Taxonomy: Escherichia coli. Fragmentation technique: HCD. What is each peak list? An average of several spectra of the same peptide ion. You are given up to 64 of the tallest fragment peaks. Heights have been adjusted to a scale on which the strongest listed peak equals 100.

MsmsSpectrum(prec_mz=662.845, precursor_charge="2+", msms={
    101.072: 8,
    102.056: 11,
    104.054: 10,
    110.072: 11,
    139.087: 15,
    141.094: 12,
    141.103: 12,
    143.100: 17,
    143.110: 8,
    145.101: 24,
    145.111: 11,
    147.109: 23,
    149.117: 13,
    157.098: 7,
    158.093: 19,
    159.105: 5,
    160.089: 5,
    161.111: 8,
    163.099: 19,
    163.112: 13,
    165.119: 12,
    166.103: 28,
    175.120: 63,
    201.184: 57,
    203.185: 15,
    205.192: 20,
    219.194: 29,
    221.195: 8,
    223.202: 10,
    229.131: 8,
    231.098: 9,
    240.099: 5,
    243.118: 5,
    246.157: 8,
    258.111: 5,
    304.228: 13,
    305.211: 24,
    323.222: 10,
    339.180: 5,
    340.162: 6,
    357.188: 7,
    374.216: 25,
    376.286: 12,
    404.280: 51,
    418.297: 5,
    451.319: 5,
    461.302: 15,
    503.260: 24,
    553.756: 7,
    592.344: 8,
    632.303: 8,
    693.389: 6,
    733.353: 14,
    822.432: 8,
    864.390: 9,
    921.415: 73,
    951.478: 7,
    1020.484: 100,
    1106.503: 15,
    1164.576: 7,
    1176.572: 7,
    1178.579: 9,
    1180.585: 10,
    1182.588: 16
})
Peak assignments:
y1 175.120
y2 246.157
y3 374.216
y4 503.260
y5 632.303
y6 733.353
y7 864.390
y8 921.415
b1 404.280
b2 461.302
b3 592.344
b4 693.389
b5 822.432
b6 951.478
y1-NH3 158.093
y2-NH3 229.131
y3-NH3 357.188
a1 376.286
imm(Q) 101.072
imm(E) 102.056
imm(M) 104.054
whole tag 305.211
Top candidate: [iTRAQ8plex]-VGMTEEQAR
Certainty: 0.99
Modified residues: an iTRAQ 8-plex tag on the N-terminus; Theoretical neutral mass: 1323.6760 Da; Backbone bonds with an ion: 8 of 8; Organism: Escherichia coli